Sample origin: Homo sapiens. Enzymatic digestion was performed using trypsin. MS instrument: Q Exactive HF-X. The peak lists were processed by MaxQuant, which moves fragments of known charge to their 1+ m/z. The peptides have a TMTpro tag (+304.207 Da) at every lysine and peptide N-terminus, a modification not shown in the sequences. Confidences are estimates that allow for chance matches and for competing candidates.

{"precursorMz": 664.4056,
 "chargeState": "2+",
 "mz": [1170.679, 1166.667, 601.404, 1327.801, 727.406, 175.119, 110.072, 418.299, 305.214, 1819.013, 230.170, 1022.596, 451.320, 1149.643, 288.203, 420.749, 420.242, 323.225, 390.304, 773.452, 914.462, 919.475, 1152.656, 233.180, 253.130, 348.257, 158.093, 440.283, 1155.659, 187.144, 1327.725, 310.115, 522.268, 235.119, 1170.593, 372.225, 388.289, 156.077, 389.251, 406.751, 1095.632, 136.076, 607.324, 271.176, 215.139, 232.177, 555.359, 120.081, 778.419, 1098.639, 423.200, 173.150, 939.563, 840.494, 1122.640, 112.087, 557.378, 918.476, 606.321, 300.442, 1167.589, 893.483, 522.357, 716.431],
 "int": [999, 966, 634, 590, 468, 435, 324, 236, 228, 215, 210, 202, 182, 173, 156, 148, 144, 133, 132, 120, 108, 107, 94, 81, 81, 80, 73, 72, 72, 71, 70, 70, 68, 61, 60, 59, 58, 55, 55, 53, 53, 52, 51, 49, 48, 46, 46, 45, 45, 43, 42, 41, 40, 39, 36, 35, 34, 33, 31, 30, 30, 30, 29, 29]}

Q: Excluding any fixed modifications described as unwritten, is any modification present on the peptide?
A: No modification to report.

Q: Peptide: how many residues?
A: Residues: 9.

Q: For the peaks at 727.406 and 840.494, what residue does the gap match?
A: The peaks are 113.088 apart, matching leucine or isoleucine (L/I) with residue mass 113.084.

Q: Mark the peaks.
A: 175.119 (y(1) +R), 288.203 (y(2) +I), 389.251 (y(3) +T), 601.404 (y(5) +LV), 716.431 (y(6) +D), 773.452 (y(7) +G), 418.299 (b(1) +L), 555.359 (b(2) +H), 727.406 (b(4) +GD), 840.494 (b(5) +L), 420.749 (b(5)++), 939.563 (b(6) +V), 158.093 (y(1)-NH3), 271.176 (y(2)-NH3), 372.225 (y(3)-NH3), 893.483 (y(8)-NH3), 1022.596 (b(7)-H2O), 390.304 (a(1)), 1327.801 (precursor), 310.115 (int HGD), 423.200 (int HGDL), 110.072 (imm. H), 112.087 (imm. R-NH3), 305.214 (cleaved tag)

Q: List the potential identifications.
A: LHGDLVTIR
Conf.: 99%

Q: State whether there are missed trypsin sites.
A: Missed cleavages: none.